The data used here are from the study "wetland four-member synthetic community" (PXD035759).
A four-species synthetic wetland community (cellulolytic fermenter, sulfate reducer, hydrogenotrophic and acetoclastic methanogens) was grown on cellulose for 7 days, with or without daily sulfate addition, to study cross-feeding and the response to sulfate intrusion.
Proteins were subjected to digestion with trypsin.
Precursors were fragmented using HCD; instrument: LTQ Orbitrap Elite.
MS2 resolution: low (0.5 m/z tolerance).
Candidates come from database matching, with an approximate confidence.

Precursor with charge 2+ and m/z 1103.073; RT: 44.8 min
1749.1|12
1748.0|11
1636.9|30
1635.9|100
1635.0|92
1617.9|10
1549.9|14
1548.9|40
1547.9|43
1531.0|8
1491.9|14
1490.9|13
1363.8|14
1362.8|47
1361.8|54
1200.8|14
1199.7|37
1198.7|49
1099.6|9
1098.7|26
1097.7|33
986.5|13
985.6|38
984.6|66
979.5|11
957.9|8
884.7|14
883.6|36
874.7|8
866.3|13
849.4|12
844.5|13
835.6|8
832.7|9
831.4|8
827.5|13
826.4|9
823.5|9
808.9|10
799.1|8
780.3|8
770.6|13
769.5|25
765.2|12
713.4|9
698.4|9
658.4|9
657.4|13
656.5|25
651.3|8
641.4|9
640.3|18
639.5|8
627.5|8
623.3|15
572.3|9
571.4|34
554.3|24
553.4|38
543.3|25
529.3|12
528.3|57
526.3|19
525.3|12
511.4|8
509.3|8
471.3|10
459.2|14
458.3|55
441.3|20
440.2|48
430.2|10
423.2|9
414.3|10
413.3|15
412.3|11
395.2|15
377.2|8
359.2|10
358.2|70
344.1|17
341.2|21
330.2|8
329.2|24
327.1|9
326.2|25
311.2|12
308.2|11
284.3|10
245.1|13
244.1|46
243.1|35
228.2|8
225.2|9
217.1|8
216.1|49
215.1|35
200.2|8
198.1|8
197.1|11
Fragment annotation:
215.1	a2
225.2	b2-H2O
243.1	b2
244.1	y2
326.2	b3-H2O
344.1	b3
358.2	y3
359.2	y3 iso1
430.2	a4
440.2	b4-H2O
458.3	b4
459.2	b4 iso1
471.3	y4
528.3	y5
529.3	y5 iso1
543.3	a5
553.4	b5-H2O
571.4	b5
572.3	b5 iso1
640.3	b6-H2O
656.5	y6
657.4	y6 iso1
658.4	b6
698.4	b7-NH3
769.5	y7
770.6	y7 iso1
826.4	b8-H2O
827.5	b8-NH3
844.5	b8
874.7	y16 2+
883.6	y8
884.7	y8 iso1
979.5	a9
984.6	y9
985.6	y9 iso1
1097.7	y10
1098.7	y10 iso1
1198.7	y11
1199.7	y11 iso1
1361.8	y12
1362.8	y12 iso1
1490.9	y13
1491.9	y13 iso1
1547.9	y14
1548.9	y14 iso1
1617.9	y15-NH3
1635.0	y15
1635.9	y15 iso1
1748.0	y16
1749.1	y16 iso1
ID: EITNISGEYTITNLQGINPK, 99%
PTMs: none
Chemical formula: C96H157N25O34
Bonds covered: 17 of 19
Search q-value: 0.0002
Species: Ruminiclostridium cellulolyticum
Measured neutral mass: 2204.131 Da
Order not shown by the fragments: E1-I2, P19-K20